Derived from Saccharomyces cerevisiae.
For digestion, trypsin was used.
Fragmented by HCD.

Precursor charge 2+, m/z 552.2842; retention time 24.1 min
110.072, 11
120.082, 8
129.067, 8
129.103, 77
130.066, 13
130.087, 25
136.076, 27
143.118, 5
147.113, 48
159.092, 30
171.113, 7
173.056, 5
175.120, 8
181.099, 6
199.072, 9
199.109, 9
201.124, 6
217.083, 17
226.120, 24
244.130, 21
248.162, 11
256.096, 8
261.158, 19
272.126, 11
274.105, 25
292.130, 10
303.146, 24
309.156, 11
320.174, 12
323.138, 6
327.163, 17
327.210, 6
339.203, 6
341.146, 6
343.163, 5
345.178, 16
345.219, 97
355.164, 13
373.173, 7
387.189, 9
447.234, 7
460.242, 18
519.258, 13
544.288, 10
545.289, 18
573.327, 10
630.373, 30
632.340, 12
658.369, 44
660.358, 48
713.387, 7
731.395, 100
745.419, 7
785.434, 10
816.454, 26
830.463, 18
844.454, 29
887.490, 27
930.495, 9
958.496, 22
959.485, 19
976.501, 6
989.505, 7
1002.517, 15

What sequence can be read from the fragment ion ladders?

The precursor ion (m/z 552.2842, charge 2+) has a neutral mass of 1102.554 Da.

Take water plus a proton (19.018) as the start and read the y series from the C-terminus:
y1 147.113: +128.095 = K
y2 248.162: +101.049 = T
y3 345.219: +97.057 = P
y4 460.242: +115.023 = D
y5 573.327: +113.085 = L/I
y6 660.358: +87.031 = S
y7 731.395: +71.037 = A
y8 830.463: +99.068 = V
y9 887.490: +57.027 = G
y10 1002.517: +115.027 = a mass that would fit D
Interval from the last y ion to the full peptide (MH+): 101.04 = T

b series, reading in from the N-terminus, initial value a proton (1.007):
b2 217.083: +216.076 = a gap that may be C + L/I, or D + T, or E + S (this step gives no order)
b3 274.105: +57.022 = G
b4 373.173: +99.068 = V

Combined: T[115.027]GVASLDPTK. These steps give only the mass of each gap. Leu and Ile weigh the same, so both are written L.

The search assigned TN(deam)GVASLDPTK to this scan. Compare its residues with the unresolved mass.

- N(deam): calculated 115.027, observed 115.027
Peptide mass: 1102.551 Da (calculated).

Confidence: very high
Ion assignments: 147.113 (y1), 248.162 (y2), 345.219 (y3), 460.242 (y4), 573.327 (y5), 660.358 (y6), 731.395 (y7), 830.463 (y8), 887.490 (y9), 1002.517 (y10), 217.083 (b2), 274.105 (b3), 373.173 (b4), 129.103 (y1-H2O), 130.087 (y1-NH3), 713.387 (y7-H2O), 199.072 (b2-H2O), 256.096 (b3-H2O), 355.164 (b4-H2O), 345.178 (a4), 143.118 (VA-CO internal), 171.113 (VA internal), 173.056 (N(deam)G internal), 181.099 (PT-H2O internal), 199.109 (PT internal), 201.124 (SL internal), 272.126 (N(deam)GV internal), 343.163 (N(deam)GVA internal), 387.189 (ASLD internal)